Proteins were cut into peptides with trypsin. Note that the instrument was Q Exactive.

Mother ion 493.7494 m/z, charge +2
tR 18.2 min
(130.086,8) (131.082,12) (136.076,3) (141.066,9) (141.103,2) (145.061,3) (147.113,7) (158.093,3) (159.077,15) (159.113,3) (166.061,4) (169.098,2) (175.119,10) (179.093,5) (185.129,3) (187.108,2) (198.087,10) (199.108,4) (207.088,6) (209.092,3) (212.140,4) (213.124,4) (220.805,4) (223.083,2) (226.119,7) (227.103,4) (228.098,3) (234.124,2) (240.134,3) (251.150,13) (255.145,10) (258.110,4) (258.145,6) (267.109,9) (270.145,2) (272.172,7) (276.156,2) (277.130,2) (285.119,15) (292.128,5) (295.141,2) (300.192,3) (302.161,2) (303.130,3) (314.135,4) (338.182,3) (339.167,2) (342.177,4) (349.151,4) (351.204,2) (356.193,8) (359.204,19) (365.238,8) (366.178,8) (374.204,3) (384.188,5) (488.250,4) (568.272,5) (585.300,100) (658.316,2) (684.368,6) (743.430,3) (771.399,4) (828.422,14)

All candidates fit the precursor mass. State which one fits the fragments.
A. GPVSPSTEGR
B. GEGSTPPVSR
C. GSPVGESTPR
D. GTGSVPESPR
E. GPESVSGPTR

D, i.e. GTGSVPESPR. Matching the b and y ions to the spectrum gives 1 for A, 1 for B, 3 for C, 10 for D and 1 for E.

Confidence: high, 99%
Fragment ions: 131.082 a2, 141.066 b2-H2O, 145.061 internal GS, 158.093 y1-NH3, 159.077 b2, 159.113 internal SV-CO, 169.098 internal SV-H2O, 175.119 y1, 187.108 internal SV, 198.087 b3-H2O, 199.108 internal PE-CO, 209.092 internal PE-H2O, 227.103 internal PE, 255.145 y2-NH3, 272.172 y2, 285.119 b4-H2O, 303.130 b4, 314.135 internal PES, 342.177 y3-NH3, 359.204 y3, 384.188 b5-H2O, 488.250 y4, 568.272 y5-NH3, 585.300 y5, 684.368 y6, 771.399 y7, 828.422 y8